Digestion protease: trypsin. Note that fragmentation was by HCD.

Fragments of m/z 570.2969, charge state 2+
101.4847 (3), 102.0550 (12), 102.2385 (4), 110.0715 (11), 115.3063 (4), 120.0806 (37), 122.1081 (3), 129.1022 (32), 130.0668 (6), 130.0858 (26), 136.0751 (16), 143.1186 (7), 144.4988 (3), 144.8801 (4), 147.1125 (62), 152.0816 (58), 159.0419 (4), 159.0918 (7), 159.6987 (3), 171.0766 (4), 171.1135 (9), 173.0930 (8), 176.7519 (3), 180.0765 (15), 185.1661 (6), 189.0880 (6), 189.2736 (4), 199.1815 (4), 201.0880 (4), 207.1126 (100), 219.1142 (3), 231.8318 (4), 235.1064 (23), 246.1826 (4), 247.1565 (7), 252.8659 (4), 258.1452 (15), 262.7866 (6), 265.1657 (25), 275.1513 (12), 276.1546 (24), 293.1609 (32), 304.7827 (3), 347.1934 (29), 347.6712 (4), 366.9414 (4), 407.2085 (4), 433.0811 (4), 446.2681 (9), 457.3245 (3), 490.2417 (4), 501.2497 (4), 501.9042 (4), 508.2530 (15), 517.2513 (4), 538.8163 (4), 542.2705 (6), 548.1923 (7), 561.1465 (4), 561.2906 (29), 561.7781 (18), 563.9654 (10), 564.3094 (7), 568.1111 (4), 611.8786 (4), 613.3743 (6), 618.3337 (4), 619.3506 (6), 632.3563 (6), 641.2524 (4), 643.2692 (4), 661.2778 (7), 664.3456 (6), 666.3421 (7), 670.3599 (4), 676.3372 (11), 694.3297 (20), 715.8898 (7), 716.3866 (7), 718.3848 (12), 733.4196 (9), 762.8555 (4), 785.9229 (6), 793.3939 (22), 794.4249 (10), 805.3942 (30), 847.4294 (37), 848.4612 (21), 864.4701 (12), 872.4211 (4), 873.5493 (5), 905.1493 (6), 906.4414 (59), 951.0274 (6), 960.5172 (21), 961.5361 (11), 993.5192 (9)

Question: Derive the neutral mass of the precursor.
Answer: The value is 1138.579 Da, the product of (m/z − 1.00728) and 2.

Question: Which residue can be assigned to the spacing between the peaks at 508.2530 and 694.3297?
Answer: A difference of 186.0767 is observed; it matches tryptophan (W), residue mass 186.0793.

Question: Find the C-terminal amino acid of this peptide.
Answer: That is lysine (K).

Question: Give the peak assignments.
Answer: y1 147.11; y2 276.15; y3 347.19; y4 446.27; y7 847.43; y8 960.52; b1 180.08; b2 293.16; b3 407.21; b4 508.25; b5 694.33; b5^2+ 347.67; b6 793.39; y1-18 129.10; y1-17 130.09; y2-18 258.15; b2-18 275.15; b4-18 490.24; a1 152.08; a2 265.17; p-18^2+ 561.29; p-17^2+ 561.78; int VA-28 143.12; int VA 171.11; int AE-28 173.09; int AE 201.09; int NTWV 501.25; Imm-E 102.06; Imm-H 110.07; Imm-W 159.09

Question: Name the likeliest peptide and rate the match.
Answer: (+42.01)-HINTWVAEK
Confidence in the match: 0.99

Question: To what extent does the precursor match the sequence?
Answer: The calculated m/z equals 570.2958; accordingly, the error equals +1.9 ppm.

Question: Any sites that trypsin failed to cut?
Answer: No.

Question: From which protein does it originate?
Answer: Serpin B6 (SERPINB6, P35237), residues 133 to 141.